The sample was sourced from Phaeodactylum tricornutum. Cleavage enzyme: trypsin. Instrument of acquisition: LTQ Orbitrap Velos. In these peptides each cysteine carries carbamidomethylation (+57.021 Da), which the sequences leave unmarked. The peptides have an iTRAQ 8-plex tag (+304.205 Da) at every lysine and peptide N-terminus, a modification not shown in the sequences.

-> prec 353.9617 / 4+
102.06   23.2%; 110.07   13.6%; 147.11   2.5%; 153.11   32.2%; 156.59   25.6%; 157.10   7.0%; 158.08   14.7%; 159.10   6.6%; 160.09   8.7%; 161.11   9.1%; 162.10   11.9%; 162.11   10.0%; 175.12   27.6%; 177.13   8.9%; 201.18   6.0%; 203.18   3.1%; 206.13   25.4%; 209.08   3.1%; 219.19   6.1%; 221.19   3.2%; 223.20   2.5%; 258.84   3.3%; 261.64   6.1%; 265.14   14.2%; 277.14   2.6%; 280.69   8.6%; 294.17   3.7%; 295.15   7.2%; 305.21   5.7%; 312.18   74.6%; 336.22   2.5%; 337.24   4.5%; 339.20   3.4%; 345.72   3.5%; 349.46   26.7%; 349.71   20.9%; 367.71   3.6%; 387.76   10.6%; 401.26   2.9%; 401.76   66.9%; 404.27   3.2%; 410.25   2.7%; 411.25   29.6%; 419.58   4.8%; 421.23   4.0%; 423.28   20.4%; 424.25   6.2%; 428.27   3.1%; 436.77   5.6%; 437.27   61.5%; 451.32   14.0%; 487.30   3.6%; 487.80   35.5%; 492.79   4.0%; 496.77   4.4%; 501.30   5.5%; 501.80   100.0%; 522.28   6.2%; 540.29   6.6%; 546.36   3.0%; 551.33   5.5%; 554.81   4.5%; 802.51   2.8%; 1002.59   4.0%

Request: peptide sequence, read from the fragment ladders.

The 4+ precursor ion, m/z 353.9617, has neutral mass 1411.818 Da.

With water plus a proton (19.018) as the starting point, the y ladder from the C-terminus reads:
y1 175.12: +156.10 = R
y2 312.18: +137.06 = H
y3 411.25: +99.07 = V
y4 540.29: +129.04 = E
Going from the last y ion to the whole peptide (MH+): 872.53 = residues left unassigned

b series, N-terminal residue first, counted from a proton (1.007):
b1 404.27: +403.26 = V with the terminal +304.21
b(n) 802.51: +398.24 = residues left unassigned
b(n) 1002.59: +200.08 = a gap consistent with A + E
Final b -> MH+ less water: 392.22 = residues left unassigned

Joining the ladders at b 802.51 and y 540.29: 71.03 = A

Result: V<gap 398.24>AEVHR, incomplete where a mass is shown.

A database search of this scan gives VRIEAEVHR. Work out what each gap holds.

398.24 = RIE (calculated 398.228)
The whole peptide comes to 1411.820 Da, against 1411.818 measured.

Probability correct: 0.99
Explained peaks: 175.12 is y1 | 312.18 is y2 | 156.59 is y2++ | 411.25 is y3 | 206.13 is y3++ | 540.29 is y4 | 404.27 is b1 | 280.69 is b2++ | 337.24 is b3++ | 802.51 is b4 | 401.76 is b4++ | 437.27 is b5++ | 1002.59 is b6 | 501.80 is b6++ | 551.33 is b7++ | 294.17 is y2-H2O | 295.15 is y2-NH3 | 522.28 is y4-H2O | 261.64 is y4-H2O++ | 496.77 is y8-NH3++ | 428.27 is b5-H2O++ | 492.79 is b6-H2O++ | 349.46 is precursor-H2O++++ | 349.71 is precursor-NH3++++ | 102.06 is immonium E | 110.07 is immonium H